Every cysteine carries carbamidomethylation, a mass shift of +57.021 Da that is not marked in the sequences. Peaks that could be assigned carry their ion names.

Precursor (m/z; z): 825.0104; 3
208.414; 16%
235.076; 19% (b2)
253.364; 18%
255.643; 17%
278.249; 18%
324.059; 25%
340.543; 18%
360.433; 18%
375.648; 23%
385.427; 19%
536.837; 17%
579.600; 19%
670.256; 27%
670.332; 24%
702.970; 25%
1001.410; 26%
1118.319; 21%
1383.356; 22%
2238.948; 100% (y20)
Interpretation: SM[Oxidation]PEDESHTSHDNSNADQNTLK - 60%

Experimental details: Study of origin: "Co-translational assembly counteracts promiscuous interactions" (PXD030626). Taxon: Saccharomyces cerevisiae. Conditions of this sample: material: affinity pull-down eluate. Peptides were produced with trypsin as the protease. Instrument used: Orbitrap Fusion Lumos. Where isotope peaks gave a fragment's charge, it was converted to its singly charged m/z.